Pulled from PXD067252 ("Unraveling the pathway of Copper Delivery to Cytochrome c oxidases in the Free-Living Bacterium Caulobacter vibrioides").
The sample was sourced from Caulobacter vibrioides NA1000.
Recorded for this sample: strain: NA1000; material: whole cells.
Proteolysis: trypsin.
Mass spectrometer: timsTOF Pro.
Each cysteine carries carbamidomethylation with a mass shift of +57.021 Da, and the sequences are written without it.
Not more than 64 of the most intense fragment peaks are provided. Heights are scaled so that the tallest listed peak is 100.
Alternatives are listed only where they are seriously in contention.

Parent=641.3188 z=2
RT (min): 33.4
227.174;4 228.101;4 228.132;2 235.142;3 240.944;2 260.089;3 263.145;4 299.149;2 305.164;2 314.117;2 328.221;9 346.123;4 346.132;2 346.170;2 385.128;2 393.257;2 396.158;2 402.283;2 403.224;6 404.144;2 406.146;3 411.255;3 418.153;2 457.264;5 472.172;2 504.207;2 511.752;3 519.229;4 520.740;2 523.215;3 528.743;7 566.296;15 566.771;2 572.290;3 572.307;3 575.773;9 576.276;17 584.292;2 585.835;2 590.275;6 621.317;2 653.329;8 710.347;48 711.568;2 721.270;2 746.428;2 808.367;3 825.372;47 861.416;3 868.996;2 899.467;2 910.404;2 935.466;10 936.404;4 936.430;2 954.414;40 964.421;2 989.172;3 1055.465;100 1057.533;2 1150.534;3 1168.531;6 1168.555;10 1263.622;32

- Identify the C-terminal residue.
  It is arginine (R).

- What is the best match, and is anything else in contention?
  ILTEDGSYVER
P(correct): 0.99
Also possible: none in contention

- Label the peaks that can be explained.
  227.174 (b2) | 260.089 (DGS internal) | 328.221 (b3) | 346.123 (TED internal) | 403.224 (y3) | 457.264 (b4) | 519.229 (y9-H2O++) | 566.296 (y4) | 572.290 (b5) | 575.773 (y10-H2O++) | 653.329 (y5) | 710.347 (y6) | 825.372 (y7) | 936.404 (y8-H2O) | 954.414 (y8) | 1055.465 (y9) | 1150.534 (y10-H2O) | 1168.555 (y10)